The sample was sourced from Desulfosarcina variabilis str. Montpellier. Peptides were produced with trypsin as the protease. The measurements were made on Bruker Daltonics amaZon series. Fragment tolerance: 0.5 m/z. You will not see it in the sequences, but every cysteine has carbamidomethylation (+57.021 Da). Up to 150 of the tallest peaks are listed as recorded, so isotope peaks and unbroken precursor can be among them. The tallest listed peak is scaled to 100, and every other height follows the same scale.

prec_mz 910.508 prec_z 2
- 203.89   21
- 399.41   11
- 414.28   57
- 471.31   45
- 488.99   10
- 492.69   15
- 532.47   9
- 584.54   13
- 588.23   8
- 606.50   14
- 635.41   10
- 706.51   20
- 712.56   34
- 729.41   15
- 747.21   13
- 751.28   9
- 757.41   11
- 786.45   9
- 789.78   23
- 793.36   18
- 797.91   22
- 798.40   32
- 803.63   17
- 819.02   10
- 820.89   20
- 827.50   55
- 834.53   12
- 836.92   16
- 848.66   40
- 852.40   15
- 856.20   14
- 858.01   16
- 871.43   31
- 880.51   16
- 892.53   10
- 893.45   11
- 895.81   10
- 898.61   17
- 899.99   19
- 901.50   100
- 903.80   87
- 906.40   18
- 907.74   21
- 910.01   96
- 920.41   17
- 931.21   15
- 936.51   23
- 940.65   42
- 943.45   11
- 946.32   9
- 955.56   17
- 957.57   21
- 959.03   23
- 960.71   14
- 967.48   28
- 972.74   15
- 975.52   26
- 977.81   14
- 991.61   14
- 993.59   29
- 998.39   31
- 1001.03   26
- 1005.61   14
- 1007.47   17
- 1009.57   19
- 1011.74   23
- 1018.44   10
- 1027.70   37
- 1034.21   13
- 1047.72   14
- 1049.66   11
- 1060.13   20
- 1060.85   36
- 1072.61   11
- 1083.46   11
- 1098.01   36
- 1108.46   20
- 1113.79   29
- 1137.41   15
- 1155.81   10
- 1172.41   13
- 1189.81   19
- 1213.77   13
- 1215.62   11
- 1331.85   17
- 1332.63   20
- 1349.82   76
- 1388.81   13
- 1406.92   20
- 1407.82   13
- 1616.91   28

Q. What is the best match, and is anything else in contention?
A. FGLVAFASSLDQIGPLGK (confidence 99%)

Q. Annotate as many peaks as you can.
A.
414.28 → y4
471.31 → y5
584.54 → y6 or y12-H2O^2+
635.41 → b6
706.51 → b7
712.56 → y7
793.36 → b8
827.50 → y8
880.51 → b9
901.50 → precursor-H2O^2+
940.65 → y9
975.52 → b10-H2O
993.59 → b10
1009.57 → y10-H2O
1027.70 → y10
1332.63 → y13 or b13-NH3
1349.82 → b13
1388.81 → b14-H2O
1406.92 → b14
1407.82 → b14 iso1
1616.91 → b16

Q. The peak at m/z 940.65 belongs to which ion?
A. m/z 940.65 is identified as y9, representing the last 9 residues (LDQIGPLGK), charge 1+.

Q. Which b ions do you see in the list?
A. b6, b7, b8, b9, b10, b13, b14 and b16.

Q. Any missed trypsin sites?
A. No missed cleavages.

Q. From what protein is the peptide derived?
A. Glutamyl-tRNA(Gln) amidotransferase subunit A (gatA, A0A5K7ZJK1, Desulfosarcina widdelii), residues 222 to 239.